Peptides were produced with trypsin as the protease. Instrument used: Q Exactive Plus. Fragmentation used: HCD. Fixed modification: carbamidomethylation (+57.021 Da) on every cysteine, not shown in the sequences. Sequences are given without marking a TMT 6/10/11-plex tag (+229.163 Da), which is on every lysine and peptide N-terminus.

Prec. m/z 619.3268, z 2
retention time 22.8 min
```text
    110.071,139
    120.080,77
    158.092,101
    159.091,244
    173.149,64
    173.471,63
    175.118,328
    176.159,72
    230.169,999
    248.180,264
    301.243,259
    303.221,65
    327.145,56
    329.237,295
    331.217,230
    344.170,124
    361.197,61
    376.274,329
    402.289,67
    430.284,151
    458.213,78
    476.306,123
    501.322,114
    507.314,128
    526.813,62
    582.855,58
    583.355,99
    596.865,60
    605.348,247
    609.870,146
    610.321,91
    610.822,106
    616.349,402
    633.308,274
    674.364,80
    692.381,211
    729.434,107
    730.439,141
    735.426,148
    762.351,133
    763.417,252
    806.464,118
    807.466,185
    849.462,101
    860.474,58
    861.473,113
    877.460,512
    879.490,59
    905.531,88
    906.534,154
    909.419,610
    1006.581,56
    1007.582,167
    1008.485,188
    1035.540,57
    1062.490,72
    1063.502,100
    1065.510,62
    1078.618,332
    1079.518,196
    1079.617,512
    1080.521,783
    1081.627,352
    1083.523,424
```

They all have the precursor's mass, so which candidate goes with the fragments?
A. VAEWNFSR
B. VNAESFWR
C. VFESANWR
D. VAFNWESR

(C)
Matched b and y ions by option: 3 for A, 5 for B, 11 for C and 3 for D.

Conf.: 99%
Assignments: {"175.118": "y1", "361.197": "y2", "633.308": "y5", "762.351": "y6", "909.419": "y7", "329.237": "b1", "476.306": "b2", "605.348": "b3", "692.381": "b4", "763.417": "b5", "877.460": "b6", "158.092": "y1-17", "344.170": "y2-17", "458.213": "y3-17", "674.364": "b4-18", "301.243": "a1", "849.462": "a6", "610.321": "precursor-18^2+", "120.080": "immonium F", "159.091": "immonium W", "230.169": "intact tag", "610.822": "precursor-18^2+ isotope"}
Probably mixed in: TVADLMK (2+), giving y1 376.274, b2 430.284, b3 501.322, y2 507.314, b4 616.349, b5 729.434, y4 735.426, y5 806.464, b6 860.474, y6 905.531